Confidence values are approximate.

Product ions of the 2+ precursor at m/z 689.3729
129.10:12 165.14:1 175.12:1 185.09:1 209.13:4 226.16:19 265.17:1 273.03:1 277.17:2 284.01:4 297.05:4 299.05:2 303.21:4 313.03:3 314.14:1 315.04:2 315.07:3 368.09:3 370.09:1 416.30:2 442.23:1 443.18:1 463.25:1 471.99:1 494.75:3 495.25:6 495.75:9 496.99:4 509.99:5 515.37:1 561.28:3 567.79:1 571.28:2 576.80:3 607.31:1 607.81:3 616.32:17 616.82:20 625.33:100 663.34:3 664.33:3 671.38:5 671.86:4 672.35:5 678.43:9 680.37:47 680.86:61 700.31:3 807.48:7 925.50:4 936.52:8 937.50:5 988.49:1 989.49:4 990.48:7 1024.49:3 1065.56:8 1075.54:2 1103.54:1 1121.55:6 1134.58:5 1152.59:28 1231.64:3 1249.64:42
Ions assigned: {"y2 +RK": 303.21, "y3 +I": 416.30, "y4 +V": 515.37, "y5 +Y": 678.43, "y6 +E": 807.48, "y7 +E": 936.52, "y8 +E": 1065.56, "y9 +S": 1152.59, "y9 2+": 576.80, "y10 +P": 1249.64, "y10 2+": 625.33, "b2 +KP": 226.16, "b4 +SE": 442.23, "b5 +E": 571.28, "b6 +E": 700.31, "b9 +YVI": 1075.54, "b10 +R": 1231.64, "b10 2+": 616.32, "y1-H2O": 129.10, "y9-H2O": 1134.58, "y9-H2O 2+": 567.79, "y10-NH3 2+": 616.82, "b2-NH3": 209.13, "b10-H2O 2+": 607.31, "b10-NH3 2+": 607.81, "precursor-H2O 2+": 680.37, "precursor-NH3 2+": 680.86, "int. PS": 185.09, "int. PSE": 314.14, "int. PSEE": 443.18}
Plausible peptides:
1. KPSEEEYVIRK, probability 0.99
PTMs: none; Formula: C61H100N16O20; Mass error: +0.9 ppm; Share of listed intensity explained: 79%; Cleavages seen: 10 of 10; Order not shown by the fragments: none

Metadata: Material from Homo sapiens was analysed. The proteins had been digested by trypsin. The peptide ions were fragmented by HCD.